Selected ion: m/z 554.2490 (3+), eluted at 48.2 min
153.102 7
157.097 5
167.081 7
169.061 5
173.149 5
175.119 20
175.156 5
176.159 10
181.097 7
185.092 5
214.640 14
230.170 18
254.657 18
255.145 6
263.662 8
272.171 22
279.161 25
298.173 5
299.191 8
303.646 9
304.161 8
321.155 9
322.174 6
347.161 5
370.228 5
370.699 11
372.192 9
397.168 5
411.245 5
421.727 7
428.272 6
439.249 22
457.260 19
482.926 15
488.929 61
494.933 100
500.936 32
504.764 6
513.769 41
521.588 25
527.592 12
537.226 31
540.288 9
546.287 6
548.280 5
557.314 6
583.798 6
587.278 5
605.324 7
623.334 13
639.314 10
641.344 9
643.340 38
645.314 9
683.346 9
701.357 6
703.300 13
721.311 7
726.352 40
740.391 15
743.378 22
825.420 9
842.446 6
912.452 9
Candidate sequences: {"(tmt)-S(ph)AS(ph)PSVGEERPR": 0.90, "(tmt)-S(ph)ASPS(ph)VGEERPR": 0.10}
The fragments leave the site open.
Modified residues: a TMT 6/10/11-plex tag on the N-terminus, phosphorylation on S1 and phosphorylation on S3; Molecular formula: C59[13C]4H108N19[15N]O28P2; Mass error: +1.8 ppm; Explained intensity: 40%; Protein: PHD and RING finger domain-containing protein 1 (PHRF1, Q9P1Y6); Location: 1032-1043; Organism: Homo sapiens; Residues whose order the peaks leave open: A2-S3, P4-S5, G7-E8
Explained peaks (best match):
513.769	y9^2
726.352	y6-NH3
537.226	b3-H3PO4
521.588	precursor-H3PO4^3
279.161	y4^2
743.378	y6
272.171	y2
175.119	y1
230.170	cleaved tag
214.640	y3^2
912.452	y8-NH3
540.288	y4-NH3
372.192	y6^2
825.420	y7-NH3
421.727	y7^2
721.311	b5-H3PO4
557.314	y4
504.764	y9-H2O^2
583.798	y11-H3PO4^2
255.145	y2-NH3
842.446	y7
428.272	y3
370.228	b2-H3PO4
397.168	b1
548.280	y10-H3PO4^2
411.245	y3-NH3

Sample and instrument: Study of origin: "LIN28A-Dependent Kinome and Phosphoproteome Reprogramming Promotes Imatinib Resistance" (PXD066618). The biological material was derived from Homo sapiens. Sample details: material: cells; medium: IMDM with GlutaMAX and 10% fetal bovine serum; extract: pSer/pThr phosphopeptides (Ti4+-IMAC). Digestion was done with trypsin. The spectra come from Q Exactive Plus, and fragmentation was by HCD.